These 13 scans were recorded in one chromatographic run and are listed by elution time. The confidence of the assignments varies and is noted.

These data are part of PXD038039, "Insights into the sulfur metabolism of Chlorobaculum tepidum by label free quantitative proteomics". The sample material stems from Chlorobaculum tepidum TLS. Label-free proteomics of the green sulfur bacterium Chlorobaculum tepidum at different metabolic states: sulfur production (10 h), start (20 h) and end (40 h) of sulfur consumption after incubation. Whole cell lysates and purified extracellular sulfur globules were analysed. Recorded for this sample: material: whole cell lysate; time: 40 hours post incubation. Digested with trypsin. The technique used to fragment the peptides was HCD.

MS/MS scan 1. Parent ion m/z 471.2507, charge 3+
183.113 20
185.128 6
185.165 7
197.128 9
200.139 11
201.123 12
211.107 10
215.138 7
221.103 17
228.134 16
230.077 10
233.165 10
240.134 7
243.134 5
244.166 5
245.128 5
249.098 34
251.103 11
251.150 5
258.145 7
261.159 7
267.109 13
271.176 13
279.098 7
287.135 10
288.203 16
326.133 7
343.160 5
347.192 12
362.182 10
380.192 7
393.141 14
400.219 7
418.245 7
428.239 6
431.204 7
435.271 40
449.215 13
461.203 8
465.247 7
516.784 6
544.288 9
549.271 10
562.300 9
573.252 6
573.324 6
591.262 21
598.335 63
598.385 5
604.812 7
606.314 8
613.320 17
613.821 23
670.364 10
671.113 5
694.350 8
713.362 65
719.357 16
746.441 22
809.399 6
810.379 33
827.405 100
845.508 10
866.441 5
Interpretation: EHLSLLKEDAEK, probability 85%
Cleavages seen: 6 of 11
Specificity: one end was not made by the enzyme
Peak assignments:
183.113 20 none
185.128 6 none
185.165 7 none
197.128 9 none
200.139 11 none
201.123 12 none
211.107 10 none
215.138 7 none
221.103 17 none
228.134 16 none
230.077 10 none
233.165 10 none
240.134 7 none
243.134 5 none
244.166 5 none
245.128 5 none
249.098 34 b2-H2O
251.103 11 none
251.150 5 none
258.145 7 y2-H2O
261.159 7 none
267.109 13 b2
271.176 13 none
279.098 7 none
287.135 10 none
288.203 16 none
326.133 7 none
343.160 5 none
347.192 12 y3
362.182 10 b3-H2O
380.192 7 b3
393.141 14 none
400.219 7 none
418.245 7 none
428.239 6 y11+++
431.204 7 none
435.271 40 none
449.215 13 b4-H2O
461.203 8 none
465.247 7 precursor-H2O+++
516.784 6 y9++
544.288 9 none
549.271 10 none
562.300 9 b5-H2O
573.252 6 y5-H2O
573.324 6 y10++
591.262 21 y5
598.335 63 none
598.385 5 none
604.812 7 none
606.314 8 none
613.320 17 none
613.821 23 none
670.364 10 none
671.113 5 none
694.350 8 none
713.362 65 none
719.357 16 y6
746.441 22 none
809.399 6 none
810.379 33 none
827.405 100 none
845.508 10 none
866.441 5 none

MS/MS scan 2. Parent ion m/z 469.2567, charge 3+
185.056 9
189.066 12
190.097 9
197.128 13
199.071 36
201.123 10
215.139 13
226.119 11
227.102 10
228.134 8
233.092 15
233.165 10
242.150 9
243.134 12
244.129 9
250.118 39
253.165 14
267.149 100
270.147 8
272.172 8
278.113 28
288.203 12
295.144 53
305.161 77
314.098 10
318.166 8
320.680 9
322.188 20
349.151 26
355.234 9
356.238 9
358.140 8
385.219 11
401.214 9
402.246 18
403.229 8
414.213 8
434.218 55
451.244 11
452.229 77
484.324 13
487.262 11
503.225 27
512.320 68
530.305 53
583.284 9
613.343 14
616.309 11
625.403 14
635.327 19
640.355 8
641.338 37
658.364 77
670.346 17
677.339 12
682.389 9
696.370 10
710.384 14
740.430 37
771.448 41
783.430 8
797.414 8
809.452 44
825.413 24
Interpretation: NYAATIIQQNLR with an M+1 precursor, probability 99%
Cleavages seen: 7 of 11
Peak assignments:
185.056 9 none
189.066 12 none
190.097 9 none
197.128 13 none
199.071 36 none
201.123 10 none
215.139 13 none
226.119 11 int AAT-H2O
227.102 10 none
228.134 8 none
233.092 15 none
233.165 10 none
242.150 9 none
243.134 12 none
244.129 9 int AAT
250.118 39 a2
253.165 14 none
267.149 100 none
270.147 8 none
272.172 8 none
278.113 28 b2
288.203 12 y2
295.144 53 none
305.161 77 none
314.098 10 none
318.166 8 none
320.680 9 none
322.188 20 none
349.151 26 b3
355.234 9 int IIQ
356.238 9 none
358.140 8 none
385.219 11 y3-NH3
401.214 9 none
402.246 18 y3
403.229 8 none
414.213 8 none
434.218 55 none
451.244 11 none
452.229 77 none
484.324 13 none
487.262 11 none
503.225 27 b5-H2O
512.320 68 none
530.305 53 y4
583.284 9 none
613.343 14 none
616.309 11 b6-H2O
625.403 14 none
635.327 19 none
640.355 8 none
641.338 37 y5-NH3
658.364 77 y5
670.346 17 none
677.339 12 none
682.389 9 none
696.370 10 none
710.384 14 none
740.430 37 none
771.448 41 y6
783.430 8 none
797.414 8 none
809.452 44 none
825.413 24 none

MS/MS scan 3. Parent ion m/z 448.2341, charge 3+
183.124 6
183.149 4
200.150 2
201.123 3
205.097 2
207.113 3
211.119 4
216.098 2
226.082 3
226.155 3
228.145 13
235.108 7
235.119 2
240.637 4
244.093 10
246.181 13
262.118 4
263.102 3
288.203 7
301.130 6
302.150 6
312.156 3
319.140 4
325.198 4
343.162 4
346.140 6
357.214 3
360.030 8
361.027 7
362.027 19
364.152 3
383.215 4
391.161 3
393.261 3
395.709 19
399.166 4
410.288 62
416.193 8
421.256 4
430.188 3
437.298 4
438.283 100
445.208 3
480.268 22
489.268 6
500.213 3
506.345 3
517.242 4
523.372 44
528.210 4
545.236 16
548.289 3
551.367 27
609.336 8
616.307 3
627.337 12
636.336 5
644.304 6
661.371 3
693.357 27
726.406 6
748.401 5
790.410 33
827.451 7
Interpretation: GPVDFTVFPHAR, probability 80%
Peak assignments:
183.124 6 none
183.149 4 none
200.150 2 none
201.123 3 none
205.097 2 none
207.113 3 none
211.119 4 none
216.098 2 none
226.082 3 none
226.155 3 a3
228.145 13 y2-H2O
235.108 7 none
235.119 2 none
240.637 4 y4++
244.093 10 none
246.181 13 none
262.118 4 none
263.102 3 none
288.203 7 none
301.130 6 none
302.150 6 none
312.156 3 none
319.140 4 none
325.198 4 none
343.162 4 none
346.140 6 none
357.214 3 none
360.030 8 none
361.027 7 none
362.027 19 none
364.152 3 none
383.215 4 y3
391.161 3 none
393.261 3 none
395.709 19 none
399.166 4 none
410.288 62 none
416.193 8 none
421.256 4 none
430.188 3 none
437.298 4 none
438.283 100 none
445.208 3 none
480.268 22 y4
489.268 6 none
500.213 3 none
506.345 3 none
517.242 4 none
523.372 44 none
528.210 4 none
545.236 16 none
548.289 3 none
551.367 27 none
609.336 8 none
616.307 3 none
627.337 12 y5
636.336 5 none
644.304 6 none
661.371 3 none
693.357 27 none
726.406 6 y6
748.401 5 none
790.410 33 none
827.451 7 y7

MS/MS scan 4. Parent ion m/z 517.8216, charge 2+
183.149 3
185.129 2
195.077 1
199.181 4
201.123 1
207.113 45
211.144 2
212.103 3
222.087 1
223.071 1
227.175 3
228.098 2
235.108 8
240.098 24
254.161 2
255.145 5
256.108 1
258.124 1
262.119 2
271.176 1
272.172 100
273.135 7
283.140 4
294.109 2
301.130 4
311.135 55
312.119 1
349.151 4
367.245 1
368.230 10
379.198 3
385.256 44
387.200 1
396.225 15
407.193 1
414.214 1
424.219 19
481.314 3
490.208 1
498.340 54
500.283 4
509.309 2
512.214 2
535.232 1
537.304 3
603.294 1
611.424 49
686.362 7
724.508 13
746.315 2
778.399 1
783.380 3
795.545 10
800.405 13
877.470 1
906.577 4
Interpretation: [-18.0106]-EQALIIPIR, probability 70%
Peak assignments:
183.149 3 int IP-CO
185.129 2 int AL
195.077 1 none
199.181 4 int LI-CO
201.123 1 none
207.113 45 none
211.144 2 int IP
212.103 3 a2
222.087 1 b2-H2O
223.071 1 b2-NH3
227.175 3 int LI
228.098 2 none
235.108 8 none
240.098 24 b2
254.161 2 none
255.145 5 none
256.108 1 none
258.124 1 none
262.119 2 none
271.176 1 y2-NH3
272.172 100 none
273.135 7 none
283.140 4 a3
294.109 2 b3-NH3
301.130 4 none
311.135 55 b3
312.119 1 none
349.151 4 none
367.245 1 y3-H2O
368.230 10 y3-NH3
379.198 3 none
385.256 44 y3
387.200 1 none
396.225 15 a4
407.193 1 b4-NH3
414.214 1 none
424.219 19 b4
481.314 3 y4-NH3
490.208 1 none
498.340 54 y4
500.283 4 none
509.309 2 precursor-NH3++
512.214 2 none
535.232 1 none
537.304 3 b5
603.294 1 none
611.424 49 y5
686.362 7 none
724.508 13 y6
746.315 2 none
778.399 1 none
783.380 3 none
795.545 10 y7
800.405 13 none
877.470 1 none
906.577 4 y8-NH3

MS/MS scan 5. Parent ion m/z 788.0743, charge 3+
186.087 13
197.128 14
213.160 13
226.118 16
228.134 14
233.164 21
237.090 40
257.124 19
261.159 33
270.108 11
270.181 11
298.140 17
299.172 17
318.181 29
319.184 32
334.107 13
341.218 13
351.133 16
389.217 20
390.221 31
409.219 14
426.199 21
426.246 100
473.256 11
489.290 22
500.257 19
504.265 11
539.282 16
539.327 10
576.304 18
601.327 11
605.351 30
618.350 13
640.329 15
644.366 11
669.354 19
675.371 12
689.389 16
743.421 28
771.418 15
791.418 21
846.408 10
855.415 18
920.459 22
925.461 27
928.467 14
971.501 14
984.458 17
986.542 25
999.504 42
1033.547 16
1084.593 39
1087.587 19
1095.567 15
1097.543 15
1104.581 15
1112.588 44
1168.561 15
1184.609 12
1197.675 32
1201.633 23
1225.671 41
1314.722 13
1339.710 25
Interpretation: PAEQITVADIGVAIEGEPHLM[+15.9949]R, probability 85%
Cleavages seen: 10 of 21
Peak assignments:
186.087 13 none
197.128 14 none
213.160 13 none
226.118 16 none
228.134 14 none
233.164 21 none
237.090 40 none
257.124 19 none
261.159 33 none
270.108 11 none
270.181 11 none
298.140 17 b3
299.172 17 none
318.181 29 none
319.184 32 none
334.107 13 none
341.218 13 none
351.133 16 none
389.217 20 none
390.221 31 none
409.219 14 none
426.199 21 b4
426.246 100 none
473.256 11 none
489.290 22 none
500.257 19 none
504.265 11 none
539.282 16 b5
539.327 10 none
576.304 18 none
601.327 11 none
605.351 30 y5-CH4SO
618.350 13 none
640.329 15 b6
644.366 11 none
669.354 19 y5
675.371 12 none
689.389 16 none
743.421 28 none
771.418 15 none
791.418 21 y7-CH4SO
846.408 10 none
855.415 18 y7
920.459 22 y8-CH4SO
925.461 27 b9
928.467 14 none
971.501 14 none
984.458 17 y8
986.542 25 none
999.504 42 none
1033.547 16 y9-CH4SO
1084.593 39 none
1087.587 19 none
1095.567 15 b11
1097.543 15 y9
1104.581 15 y10-CH4SO
1112.588 44 none
1168.561 15 none
1184.609 12 none
1197.675 32 none
1201.633 23 none
1225.671 41 none
1314.722 13 none
1339.710 25 none

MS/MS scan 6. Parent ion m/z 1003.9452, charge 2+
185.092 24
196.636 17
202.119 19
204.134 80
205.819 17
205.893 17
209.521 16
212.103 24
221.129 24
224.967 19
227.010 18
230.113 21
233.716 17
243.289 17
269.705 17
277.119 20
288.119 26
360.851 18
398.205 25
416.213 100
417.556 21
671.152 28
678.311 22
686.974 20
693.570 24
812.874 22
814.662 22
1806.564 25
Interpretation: QTTFEDTGGPFFFDPDGK with an M+1 precursor, probability 60%
Peak assignments:
185.092 24 none
196.636 17 none
202.119 19 a2
204.134 80 y2
205.819 17 none
205.893 17 none
209.521 16 none
212.103 24 b2-H2O
221.129 24 none
224.967 19 none
227.010 18 none
230.113 21 b2
233.716 17 none
243.289 17 none
269.705 17 none
277.119 20 int FE
288.119 26 none
360.851 18 none
398.205 25 y4-H2O
416.213 100 y4
417.556 21 none
671.152 28 none
678.311 22 y6
686.974 20 none
693.570 24 none
812.874 22 none
814.662 22 none
1806.564 25 none

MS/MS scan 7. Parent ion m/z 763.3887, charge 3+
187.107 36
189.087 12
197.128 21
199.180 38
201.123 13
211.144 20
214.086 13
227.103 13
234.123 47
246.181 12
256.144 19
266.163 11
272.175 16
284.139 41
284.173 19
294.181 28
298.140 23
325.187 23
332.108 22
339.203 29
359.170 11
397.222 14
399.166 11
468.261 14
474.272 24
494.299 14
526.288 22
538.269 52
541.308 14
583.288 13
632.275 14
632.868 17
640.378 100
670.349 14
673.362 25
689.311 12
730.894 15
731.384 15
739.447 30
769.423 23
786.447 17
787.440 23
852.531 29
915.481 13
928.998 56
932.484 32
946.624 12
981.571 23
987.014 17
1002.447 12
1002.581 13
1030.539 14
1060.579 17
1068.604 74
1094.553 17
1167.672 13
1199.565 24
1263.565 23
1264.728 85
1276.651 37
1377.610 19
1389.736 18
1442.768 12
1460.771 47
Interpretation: VSEDPWIALSEKYVEGSLHK with an M+1 precursor, probability 90%
Cleavages seen: 13 of 19
Peak assignments:
187.107 36 b2
189.087 12 none
197.128 21 none
199.180 38 none
201.123 13 none
211.144 20 none
214.086 13 none
227.103 13 none
234.123 47 none
246.181 12 none
256.144 19 none
266.163 11 y2-H2O
272.175 16 none
284.139 41 none
284.173 19 y2
294.181 28 none
298.140 23 b3-H2O
325.187 23 none
332.108 22 int SED
339.203 29 none
359.170 11 none
397.222 14 int PWI
399.166 11 int DPW
468.261 14 int PWIA
474.272 24 none
494.299 14 none
526.288 22 none
538.269 52 none
541.308 14 y5
583.288 13 none
632.275 14 none
632.868 17 none
640.378 100 none
670.349 14 y6
673.362 25 none
689.311 12 none
730.894 15 y13++
731.384 15 none
739.447 30 none
769.423 23 y7
786.447 17 none
787.440 23 y14++
852.531 29 none
915.481 13 none
928.998 56 y16++
932.484 32 y8
946.624 12 none
981.571 23 none
987.014 17 none
1002.447 12 none
1002.581 13 none
1030.539 14 none
1060.579 17 y9
1068.604 74 none
1094.553 17 y19++
1167.672 13 none
1199.565 24 none
1263.565 23 none
1264.728 85 none
1276.651 37 y11
1377.610 19 none
1389.736 18 y12
1442.768 12 y13-H2O
1460.771 47 y13

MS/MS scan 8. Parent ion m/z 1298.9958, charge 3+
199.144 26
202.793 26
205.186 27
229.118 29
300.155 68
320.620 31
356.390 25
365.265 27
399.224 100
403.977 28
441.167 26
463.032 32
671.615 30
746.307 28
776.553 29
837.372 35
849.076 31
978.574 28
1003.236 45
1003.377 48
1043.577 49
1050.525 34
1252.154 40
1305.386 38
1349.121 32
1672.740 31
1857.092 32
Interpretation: VEAVVVSTQHDPEPAGMSEAEFQAVIKNDVIENVIK with an M+2 precursor, probability 50%
Peak assignments:
199.144 26 none
202.793 26 none
205.186 27 none
229.118 29 b2
300.155 68 b3
320.620 31 none
356.390 25 none
365.265 27 none
399.224 100 b4
403.977 28 none
441.167 26 none
463.032 32 none
671.615 30 none
746.307 28 none
776.553 29 none
837.372 35 none
849.076 31 none
978.574 28 none
1003.236 45 none
1003.377 48 none
1043.577 49 y9
1050.525 34 none
1252.154 40 none
1305.386 38 none
1349.121 32 none
1672.740 31 none
1857.092 32 none

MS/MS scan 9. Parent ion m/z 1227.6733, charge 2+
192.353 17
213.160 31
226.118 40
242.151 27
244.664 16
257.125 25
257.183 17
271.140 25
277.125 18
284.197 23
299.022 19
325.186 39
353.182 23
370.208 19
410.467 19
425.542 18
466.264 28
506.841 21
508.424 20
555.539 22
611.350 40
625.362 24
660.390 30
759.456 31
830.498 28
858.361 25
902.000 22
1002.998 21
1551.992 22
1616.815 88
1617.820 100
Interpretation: IVAAQQLLPQVTMDDAVLTDIAK with an M+1 precursor, probability 90%
Cleavages seen: 7 of 22
Peak assignments:
192.353 17 none
213.160 31 b2
226.118 40 none
242.151 27 int VAA
244.664 16 none
257.125 25 none
257.183 17 none
271.140 25 int AAQ
277.125 18 none
284.197 23 b3
299.022 19 none
325.186 39 int PQV
353.182 23 none
370.208 19 int QQL
410.467 19 none
425.542 18 none
466.264 28 b5-NH3
506.841 21 none
508.424 20 none
555.539 22 none
611.350 40 b6
625.362 24 none
660.390 30 y6
759.456 31 y7
830.498 28 y8
858.361 25 none
902.000 22 none
1002.998 21 none
1551.992 22 none
1616.815 88 y15
1617.820 100 y15 M+1

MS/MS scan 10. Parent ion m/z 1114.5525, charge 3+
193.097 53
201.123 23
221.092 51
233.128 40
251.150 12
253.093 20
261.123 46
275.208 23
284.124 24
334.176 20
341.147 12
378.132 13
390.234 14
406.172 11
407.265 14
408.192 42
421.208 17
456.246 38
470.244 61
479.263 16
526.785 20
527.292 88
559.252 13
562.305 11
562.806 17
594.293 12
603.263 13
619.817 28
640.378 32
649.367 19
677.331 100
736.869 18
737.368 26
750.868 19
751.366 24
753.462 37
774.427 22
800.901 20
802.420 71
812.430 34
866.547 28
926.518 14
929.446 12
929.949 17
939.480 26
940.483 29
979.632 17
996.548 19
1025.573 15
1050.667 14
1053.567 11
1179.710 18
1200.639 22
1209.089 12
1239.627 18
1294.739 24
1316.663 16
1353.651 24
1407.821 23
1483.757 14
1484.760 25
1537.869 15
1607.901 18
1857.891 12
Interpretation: LRQEFGAHLADDFVSGNPADGFAIYNQFLK with an M+1 precursor, probability 90%
Cleavages seen: 14 of 29
Peak assignments:
193.097 53 none
201.123 23 none
221.092 51 none
233.128 40 none
251.150 12 none
253.093 20 none
261.123 46 none
275.208 23 none
284.124 24 int PAD
334.176 20 int FVS
341.147 12 int PADG
378.132 13 int DDF
390.234 14 none
406.172 11 int YNQ
407.265 14 y3
408.192 42 none
421.208 17 none
456.246 38 none
470.244 61 b8++
479.263 16 none
526.785 20 b9++
527.292 88 b4
559.252 13 int PADGFA
562.305 11 b10++
562.806 17 b10++ M+1
594.293 12 none
603.263 13 none
619.817 28 b11++
640.378 32 none
649.367 19 y5
677.331 100 b12++
736.869 18 none
737.368 26 none
750.868 19 b13++
751.366 24 b13++ M+1
753.462 37 none
774.427 22 a7
800.901 20 none
802.420 71 b7
812.430 34 y6
866.547 28 none
926.518 14 none
929.446 12 b17++
929.949 17 b17++ M+1
939.480 26 b8
940.483 29 b8 M+1
979.632 17 none
996.548 19 y8
1025.573 15 none
1050.667 14 none
1053.567 11 none
1179.710 18 none
1200.639 22 y10
1209.089 12 none
1239.627 18 none
1294.739 24 none
1316.663 16 none
1353.651 24 b12
1407.821 23 none
1483.757 14 y13
1484.760 25 y13 M+1
1537.869 15 none
1607.901 18 none
1857.891 12 b17

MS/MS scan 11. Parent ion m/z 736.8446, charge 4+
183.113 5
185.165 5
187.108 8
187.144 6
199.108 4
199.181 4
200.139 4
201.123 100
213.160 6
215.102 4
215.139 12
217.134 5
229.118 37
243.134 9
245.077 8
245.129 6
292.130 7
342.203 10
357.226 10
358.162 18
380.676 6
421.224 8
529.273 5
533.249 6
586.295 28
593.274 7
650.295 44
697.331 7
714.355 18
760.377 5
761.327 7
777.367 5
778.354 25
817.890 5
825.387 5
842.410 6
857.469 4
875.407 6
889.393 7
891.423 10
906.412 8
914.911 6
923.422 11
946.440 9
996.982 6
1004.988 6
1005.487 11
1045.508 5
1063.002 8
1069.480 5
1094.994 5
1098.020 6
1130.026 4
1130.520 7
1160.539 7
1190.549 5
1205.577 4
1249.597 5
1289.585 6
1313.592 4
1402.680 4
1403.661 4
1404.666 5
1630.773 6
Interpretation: DILEDVADNLFNRDPFYQQGGDM[+15.9949]VR with an M+1 precursor, probability 80%; DILEDVADN[+0.9840]LFNRDPFYQQGGDM[+15.9949]VR, probability 5%
The 1 Da shift has two readings: isotope or deamidation.
Peak assignments, assuming the first:
183.113 5 none
185.165 5 none
187.108 8 int DV-CO
187.144 6 none
199.108 4 none
199.181 4 none
200.139 4 none
201.123 100 a2
213.160 6 none
215.102 4 int DV
215.139 12 int LE-CO
217.134 5 int PF-CO
229.118 37 b2
243.134 9 int LE
245.077 8 int ED
245.129 6 int PF
292.130 7 int YQ
342.203 10 b3
357.226 10 y3-CH4SO
358.162 18 int LED
380.676 6 y7-H2O++
421.224 8 y3
529.273 5 y5-CH4SO
533.249 6 int FNRD
586.295 28 y6-CH4SO
593.274 7 y5
650.295 44 y6
697.331 7 none
714.355 18 y7-CH4SO
760.377 5 none
761.327 7 y7-NH3
777.367 5 none
778.354 25 y7
817.890 5 none
825.387 5 none
842.410 6 y8-CH4SO
857.469 4 none
875.407 6 none
889.393 7 y8-NH3
891.423 10 y15-CH4SO++
906.412 8 y8
914.911 6 y15-NH3++
923.422 11 y15++
946.440 9 none
996.982 6 none
1004.988 6 none
1005.487 11 none
1045.508 5 none
1063.002 8 none
1069.480 5 y9
1094.994 5 none
1098.020 6 y19-CH4SO++
1130.026 4 y19++
1130.520 7 y19++ M+1
1160.539 7 none
1190.549 5 none
1205.577 4 none
1249.597 5 y11-CH4SO
1289.585 6 none
1313.592 4 y11
1402.680 4 none
1403.661 4 none
1404.666 5 none
1630.773 6 b14

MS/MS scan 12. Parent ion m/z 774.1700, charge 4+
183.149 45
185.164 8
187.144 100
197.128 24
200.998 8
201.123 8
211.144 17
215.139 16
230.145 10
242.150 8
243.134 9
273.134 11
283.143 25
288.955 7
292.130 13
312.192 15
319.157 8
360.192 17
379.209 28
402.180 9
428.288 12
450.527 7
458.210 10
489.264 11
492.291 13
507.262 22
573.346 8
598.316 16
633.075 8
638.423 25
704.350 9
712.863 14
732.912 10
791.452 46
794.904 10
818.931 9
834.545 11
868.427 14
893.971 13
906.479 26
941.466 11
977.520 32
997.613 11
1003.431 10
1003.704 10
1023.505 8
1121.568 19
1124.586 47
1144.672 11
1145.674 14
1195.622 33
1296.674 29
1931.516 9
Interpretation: TIPLTVKVPVYFFYQTAFADGNKIGFR with an M+1 precursor, probability 80%; TIPLTVKVPVYFFYQ[+0.9840]TAFADGNKIGFR, probability 10%
The 1 Da shift has two readings: isotope or deamidation.
Peak assignments, assuming the first:
183.149 45 int IP-CO
185.164 8 none
187.144 100 a2
197.128 24 b2-H2O
200.998 8 none
201.123 8 int TV
211.144 17 int IP
215.139 16 b2
230.145 10 none
242.150 8 none
243.134 9 none
273.134 11 none
283.143 25 none
288.955 7 none
292.130 13 int YQ
312.192 15 b3
319.157 8 none
360.192 17 int PVY
379.209 28 y3
402.180 9 none
428.288 12 int TVKV
450.527 7 none
458.210 10 int YFF
489.264 11 y9++
492.291 13 y4
507.262 22 int PVYF
573.346 8 none
598.316 16 y11++
633.075 8 none
638.423 25 int PLTVKV
704.350 9 y13-NH3++
712.863 14 y13++
732.912 10 none
791.452 46 y7
794.904 10 none
818.931 9 none
834.545 11 b8-H2O
868.427 14 none
893.971 13 none
906.479 26 y8
941.466 11 y16++
977.520 32 y9
997.613 11 none
1003.431 10 none
1003.704 10 none
1023.505 8 none
1121.568 19 none
1124.586 47 y10
1144.672 11 none
1145.674 14 none
1195.622 33 y11
1296.674 29 y12
1931.516 9 none

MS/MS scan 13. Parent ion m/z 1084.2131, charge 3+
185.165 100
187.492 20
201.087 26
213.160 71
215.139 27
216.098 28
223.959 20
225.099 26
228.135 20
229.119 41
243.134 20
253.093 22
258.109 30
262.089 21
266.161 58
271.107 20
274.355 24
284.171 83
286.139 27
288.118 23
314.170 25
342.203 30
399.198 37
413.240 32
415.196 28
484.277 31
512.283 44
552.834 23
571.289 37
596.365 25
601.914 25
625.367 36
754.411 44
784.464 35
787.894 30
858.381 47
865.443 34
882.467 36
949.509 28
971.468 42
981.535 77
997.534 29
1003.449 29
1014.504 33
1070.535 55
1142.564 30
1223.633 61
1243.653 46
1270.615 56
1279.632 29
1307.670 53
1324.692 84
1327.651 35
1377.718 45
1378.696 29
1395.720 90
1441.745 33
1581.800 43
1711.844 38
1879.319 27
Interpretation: VLEAADDKEVAEIGVEWATNQVQELLDHK with an M+1 precursor, probability 99%
Cleavages seen: 19 of 28
Peak assignments:
185.165 100 a2
187.492 20 none
201.087 26 int EA
213.160 71 b2
215.139 27 int LE-CO
216.098 28 int TN
223.959 20 none
225.099 26 int DH-CO
228.135 20 int QV
229.119 41 int EV
243.134 20 int LE
253.093 22 int DH
258.109 30 int QE
262.089 21 none
266.161 58 y2-H2O
271.107 20 none
274.355 24 none
284.171 83 y2
286.139 27 int GVE
288.118 23 none
314.170 25 int LEA
342.203 30 b3
399.198 37 y3
413.240 32 b4
415.196 28 int VEW
484.277 31 b5
512.283 44 y4
552.834 23 none
571.289 37 b11++
596.365 25 none
601.914 25 none
625.367 36 y5
754.411 44 y6
784.464 35 none
787.894 30 none
858.381 47 none
865.443 34 y7-NH3
882.467 36 y7
949.509 28 none
971.468 42 b9
981.535 77 y8
997.534 29 none
1003.449 29 none
1014.504 33 none
1070.535 55 b10
1142.564 30 none
1223.633 61 y10
1243.653 46 none
1270.615 56 b12
1279.632 29 none
1307.670 53 none
1324.692 84 y11
1327.651 35 none
1377.718 45 y12-H2O
1378.696 29 y12-NH3
1395.720 90 y12
1441.745 33 none
1581.800 43 y13
1711.844 38 none
1879.319 27 none